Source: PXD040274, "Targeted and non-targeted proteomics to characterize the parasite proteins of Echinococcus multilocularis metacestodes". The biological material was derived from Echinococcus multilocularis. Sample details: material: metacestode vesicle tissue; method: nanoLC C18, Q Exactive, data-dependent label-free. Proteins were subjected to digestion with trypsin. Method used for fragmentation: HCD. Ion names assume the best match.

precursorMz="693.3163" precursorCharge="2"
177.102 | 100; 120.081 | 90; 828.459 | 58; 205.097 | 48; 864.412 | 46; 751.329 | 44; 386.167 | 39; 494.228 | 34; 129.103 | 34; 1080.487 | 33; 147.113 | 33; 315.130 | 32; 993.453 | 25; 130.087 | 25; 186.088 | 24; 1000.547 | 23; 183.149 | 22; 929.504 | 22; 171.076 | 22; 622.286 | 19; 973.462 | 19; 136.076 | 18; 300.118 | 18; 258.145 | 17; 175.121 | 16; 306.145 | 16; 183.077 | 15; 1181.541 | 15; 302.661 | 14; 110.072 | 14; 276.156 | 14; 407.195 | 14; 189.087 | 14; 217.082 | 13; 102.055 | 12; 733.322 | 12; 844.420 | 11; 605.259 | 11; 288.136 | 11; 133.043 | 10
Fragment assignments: y1 +K at 147.113 | y2 +E at 276.156 | y3 +M at 407.195 | y4 +S at 494.228 | y5 +Q at 622.286 | y6 +E at 751.329 | y7 +I at 864.412 | y8 +E at 993.453 | y9 +S at 1080.487 | y10 +T at 1181.541 | b2 +GF at 205.097 | b3 +T at 306.145 | y1-H2O at 129.103 | y1-NH3 at 130.087 | y2-H2O at 258.145 | y5-NH3 at 605.259 | y6-H2O at 733.322 | b3-H2O at 288.136 | a2 at 177.102 | int. TS-H2O at 171.076 | int. TS at 189.087 | int. SE at 217.082 | E immonium at 102.055 | F immonium at 120.081
Top hit: GFTSEIEQSMEK, probability 99%
PTMs: none
Chemical formula: C58H92N14O23S
Error: +0.0 ppm
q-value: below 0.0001
Source protein: Talin 2 (EmuJ_001166200, A0A068XTY4)
Taxon: Echinococcus multilocularis
Precursor neutral mass: 1384.618 Da